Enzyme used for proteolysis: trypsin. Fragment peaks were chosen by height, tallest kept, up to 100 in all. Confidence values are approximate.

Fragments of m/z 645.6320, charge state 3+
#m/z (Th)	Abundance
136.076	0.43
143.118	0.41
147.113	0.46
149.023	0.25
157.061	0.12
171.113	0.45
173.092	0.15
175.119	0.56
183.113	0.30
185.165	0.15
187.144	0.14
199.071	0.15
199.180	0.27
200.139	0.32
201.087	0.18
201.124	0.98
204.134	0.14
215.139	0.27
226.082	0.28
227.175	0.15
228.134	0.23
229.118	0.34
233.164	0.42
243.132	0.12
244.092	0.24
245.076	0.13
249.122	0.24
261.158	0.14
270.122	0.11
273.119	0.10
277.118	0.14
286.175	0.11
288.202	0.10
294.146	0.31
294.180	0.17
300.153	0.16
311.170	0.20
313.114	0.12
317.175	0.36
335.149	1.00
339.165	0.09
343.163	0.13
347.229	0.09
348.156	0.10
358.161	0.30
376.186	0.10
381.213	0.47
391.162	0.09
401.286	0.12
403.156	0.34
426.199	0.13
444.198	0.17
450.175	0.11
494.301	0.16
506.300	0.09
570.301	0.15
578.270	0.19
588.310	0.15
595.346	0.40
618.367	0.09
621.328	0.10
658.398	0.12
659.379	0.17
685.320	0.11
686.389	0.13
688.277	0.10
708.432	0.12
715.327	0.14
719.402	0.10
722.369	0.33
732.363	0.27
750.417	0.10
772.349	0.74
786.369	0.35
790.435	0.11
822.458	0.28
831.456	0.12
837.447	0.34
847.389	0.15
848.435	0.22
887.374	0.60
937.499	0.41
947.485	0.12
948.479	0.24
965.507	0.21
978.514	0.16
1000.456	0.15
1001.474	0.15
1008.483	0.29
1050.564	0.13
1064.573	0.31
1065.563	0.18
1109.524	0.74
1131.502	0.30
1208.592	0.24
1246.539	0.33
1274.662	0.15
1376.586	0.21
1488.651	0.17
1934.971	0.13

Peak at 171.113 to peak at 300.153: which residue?
Observed 129.040, residue mass 129.043, matched to glutamate (E).

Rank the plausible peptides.
VAEFLEDMIDGHKDC(cam)R
Reliability: 0.99
Not ruled out: none close

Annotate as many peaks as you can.
175.12,y(1)
335.15,y(2)
450.18,y(3)
578.27,y(4)
715.33,y(5)
772.35,y(6)
887.37,y(7)
1000.46,y(8)
1131.50,y(9)
1246.54,y(10)
1488.65,y(12)
171.11,b(2)
300.15,b(3)
786.37,b(7)-H2O
143.12,a(2)
348.16,int. AEF
358.16,int. LED

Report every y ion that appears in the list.
y1, y2, y3, y4, y5, y6, y7, y8, y9, y10 and y12.